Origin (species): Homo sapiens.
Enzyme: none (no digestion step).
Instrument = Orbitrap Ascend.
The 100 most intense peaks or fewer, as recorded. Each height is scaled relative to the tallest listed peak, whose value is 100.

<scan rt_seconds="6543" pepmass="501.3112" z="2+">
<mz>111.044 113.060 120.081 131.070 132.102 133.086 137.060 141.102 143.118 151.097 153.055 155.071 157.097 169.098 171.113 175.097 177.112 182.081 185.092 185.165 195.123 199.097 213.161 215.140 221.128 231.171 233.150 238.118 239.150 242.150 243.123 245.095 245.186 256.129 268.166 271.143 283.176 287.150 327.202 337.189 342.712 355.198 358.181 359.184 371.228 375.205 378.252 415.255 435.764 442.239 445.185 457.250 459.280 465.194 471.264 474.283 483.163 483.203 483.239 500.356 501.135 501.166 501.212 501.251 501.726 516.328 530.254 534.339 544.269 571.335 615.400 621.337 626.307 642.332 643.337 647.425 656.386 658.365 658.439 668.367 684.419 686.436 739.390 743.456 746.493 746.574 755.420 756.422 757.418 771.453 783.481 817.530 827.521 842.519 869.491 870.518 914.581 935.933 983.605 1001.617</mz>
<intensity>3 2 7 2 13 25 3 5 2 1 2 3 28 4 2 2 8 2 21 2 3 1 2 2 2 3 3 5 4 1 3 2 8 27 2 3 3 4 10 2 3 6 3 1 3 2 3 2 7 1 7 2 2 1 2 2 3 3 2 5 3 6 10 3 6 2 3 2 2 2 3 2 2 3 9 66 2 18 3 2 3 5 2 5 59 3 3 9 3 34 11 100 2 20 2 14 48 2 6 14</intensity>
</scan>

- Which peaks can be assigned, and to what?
  132.102 y1 +L; 231.171 y2 +V; 647.425 y5 +FRL; 746.493 y6 +V; 817.530 y7 +A; 914.581 y8 +P; 185.092 b2 +SP; 256.129 b3 +A; 355.198 b4 +V; 658.365 b6 +FR; 771.453 b7 +L; 870.518 b8 +V; 435.764 b8 2+; 213.161 y2-H2O; 238.118 b3-H2O; 337.189 b4-H2O; 157.097 a2; 327.202 a4; 743.456 a7; 1001.617 parent; 141.102 int(PA-CO); 143.118 int(AV-CO); 169.098 int(PA); 171.113 int(AV); 268.166 int(PAV); 474.283 int(AVFR); 516.328 int(VFRL); 571.335 int(PAVFR); 684.419 int(PAVFRL); 120.081 immonium F

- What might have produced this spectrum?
  SPAVFRLVL
Chance of being right: 99%
Could also be: n/a

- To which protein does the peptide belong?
  Hypermethylated in cancer 1 protein (HIC1, Q14526), residues 90 to 98.

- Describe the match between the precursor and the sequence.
  The calculated m/z is 501.3108, so the error is +0.9 ppm.

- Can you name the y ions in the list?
  y1, y2, y5, y6, y7 and y8.

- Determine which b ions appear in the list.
  b2, b3, b4, b6, b7 and b8.